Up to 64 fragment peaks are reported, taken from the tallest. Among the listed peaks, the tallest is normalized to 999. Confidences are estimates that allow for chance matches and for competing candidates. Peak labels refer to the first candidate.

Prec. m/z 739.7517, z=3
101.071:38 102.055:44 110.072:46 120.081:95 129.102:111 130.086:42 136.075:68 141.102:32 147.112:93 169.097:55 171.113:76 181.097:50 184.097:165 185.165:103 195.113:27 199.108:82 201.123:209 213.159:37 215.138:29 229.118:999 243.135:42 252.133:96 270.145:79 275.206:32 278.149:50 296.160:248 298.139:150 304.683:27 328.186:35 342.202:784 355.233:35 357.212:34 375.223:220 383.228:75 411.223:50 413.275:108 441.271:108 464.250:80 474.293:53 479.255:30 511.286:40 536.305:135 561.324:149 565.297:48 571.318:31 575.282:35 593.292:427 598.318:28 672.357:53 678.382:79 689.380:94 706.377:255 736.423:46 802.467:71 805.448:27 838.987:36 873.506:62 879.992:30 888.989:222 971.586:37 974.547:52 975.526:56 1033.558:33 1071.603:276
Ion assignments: 147.11 (y1 +K), 375.22 (y2 +K(succ)), 474.29 (y3 +V), 561.32 (y4 +S), 689.38 (y5 +Q), 802.47 (y6 +I), 873.51 (y7 +A), 974.55 (y8 +T), 1071.60 (y9 +P), 536.31 (y9++), 888.99 (y16++), 229.12 (b2 +VE), 342.20 (b3 +L), 441.27 (b4 +V), 736.42 (b7 +PPT), 1033.56 (b10 +PAE), 129.10 (y1-H2O), 130.09 (y1-NH3), 357.21 (y2-H2O), 672.36 (y5-NH3), 879.99 (y16-H2O++), 201.12 (a2), 413.28 (a4), 141.10 (internal-PA-CO), 169.10 (internal-PA), 171.11 (internal-PT-CO), 181.10 (internal-PT-H2O), 185.17 (internal-LV-CO), 195.11 (internal-PP), 199.11 (internal-PT), 213.16 (internal-LV), 215.14 (internal-EL-CO), 243.14 (internal-EL), 252.13 (internal-TPA-H2O), 270.15 (internal-TPA), 278.15 (internal-PPT-H2O), 296.16 (internal-PPT), 298.14 (internal-PAE), 328.19 (internal-VK(succ)), 383.23 (internal-IPTA), 411.22 (internal-PAEI), 464.25 (internal-PPTPA), 511.29 (internal-PTAIQ), 593.29 (internal-PPTPAE), 598.32 (internal-PTAIQS), 101.07 (imm(Q)), 102.06 (imm(E))
Potential peptides: {"VELVPPTPAEIPTAIQSVK(succ)K": "near certain"}
Precursor error: +1.3 ppm | Explained intensity: 84% | Cleavages seen: 14 of 19 | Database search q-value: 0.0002 | Precursor neutral mass: 2216.233 Da

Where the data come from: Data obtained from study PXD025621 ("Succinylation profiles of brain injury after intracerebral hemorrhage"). Sampled organism(s): Mus musculus. Sample conditions: strain: C57BL/6; material: brain tissue; treatment: sham (saline injection); time: 3 days after surgery; extract: succinyllysine-enriched peptides. The proteins had been digested by trypsin. Peptides were fragmented with HCD and the spectra were recorded on Q Exactive HF.